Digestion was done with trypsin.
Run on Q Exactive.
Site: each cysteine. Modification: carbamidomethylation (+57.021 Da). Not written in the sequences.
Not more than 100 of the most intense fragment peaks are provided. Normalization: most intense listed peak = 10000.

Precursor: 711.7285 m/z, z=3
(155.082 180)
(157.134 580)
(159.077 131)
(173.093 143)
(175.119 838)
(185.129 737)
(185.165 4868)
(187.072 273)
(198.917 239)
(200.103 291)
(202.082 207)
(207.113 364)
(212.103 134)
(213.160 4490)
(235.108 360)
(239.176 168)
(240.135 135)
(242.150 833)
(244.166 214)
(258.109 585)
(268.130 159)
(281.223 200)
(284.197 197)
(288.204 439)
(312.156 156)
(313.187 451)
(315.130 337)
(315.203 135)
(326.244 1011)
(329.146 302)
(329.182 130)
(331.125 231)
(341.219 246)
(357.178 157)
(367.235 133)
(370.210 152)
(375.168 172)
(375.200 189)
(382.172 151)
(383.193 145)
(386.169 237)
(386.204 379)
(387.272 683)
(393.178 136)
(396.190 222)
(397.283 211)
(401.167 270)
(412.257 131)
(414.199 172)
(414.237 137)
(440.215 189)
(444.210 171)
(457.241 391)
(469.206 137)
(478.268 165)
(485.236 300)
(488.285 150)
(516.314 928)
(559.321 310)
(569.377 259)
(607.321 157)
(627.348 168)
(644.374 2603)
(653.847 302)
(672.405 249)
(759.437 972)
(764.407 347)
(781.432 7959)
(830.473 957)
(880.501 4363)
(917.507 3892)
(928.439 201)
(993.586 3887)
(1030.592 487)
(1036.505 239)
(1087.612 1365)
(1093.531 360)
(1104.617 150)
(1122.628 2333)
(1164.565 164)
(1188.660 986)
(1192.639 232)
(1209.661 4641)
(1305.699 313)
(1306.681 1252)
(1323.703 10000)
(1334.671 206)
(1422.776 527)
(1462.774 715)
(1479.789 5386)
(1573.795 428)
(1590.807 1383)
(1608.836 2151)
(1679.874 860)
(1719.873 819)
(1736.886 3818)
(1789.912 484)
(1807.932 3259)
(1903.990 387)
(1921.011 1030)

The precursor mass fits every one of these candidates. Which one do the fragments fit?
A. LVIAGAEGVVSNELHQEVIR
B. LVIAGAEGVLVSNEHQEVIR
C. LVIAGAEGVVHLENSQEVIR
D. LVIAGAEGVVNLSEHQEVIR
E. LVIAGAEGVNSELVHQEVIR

Choice E (LVIAGAEGVNSELVHQEVIR). For the b and y ions, the match counts are 17 for A, 17 for B, 16 for C, 17 for D and 21 for E.

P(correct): 0.99
Marked peaks:
157.13: int. IA-CO
159.08: int. EG-CO
175.12: y1
185.13: int. IA
185.17: a2
187.07: int. EG
200.10: int. AGA
202.08: int. NS
213.16: b2
242.15: int. IAG
258.11: int. QE
284.20: int. VIA
288.20: y2
313.19: int. IAGA
315.13: int. GAEG
326.24: b3
329.15: int. AGAE
331.13: int. NSE
341.22: int. VIAG
357.18: int. QEV
387.27: y3
397.28: b4
444.21: int. NSEL
516.31: y4
627.35: y5-NH3
644.37: y5
653.85: y11-NH3++
764.41: y6-NH3
781.43: y6
880.50: y7
993.59: y8
1104.62: y9-H2O
1122.63: y9
1192.64: y10-NH3
1209.66: y10
1305.70: y11-H2O
1306.68: y11-NH3
1323.70: y11
1422.78: y12
1462.77: y13-NH3
1479.79: y13
1608.84: y14
1679.87: y15
1719.87: y16-NH3
1736.89: y16
1789.91: y17-H2O
1807.93: y17
1903.99: y18-NH3
1921.01: y18
Probable co-eluting peptide: YATGISASLALAER/2 at m/z 711.89, with b2 235.11, y3 375.20, b4 393.18, y4 488.29, y5 559.32, y6 672.41, y7 759.44, y8 830.47, y9 917.51, y10 1030.59, y11 1087.61, y12 1188.66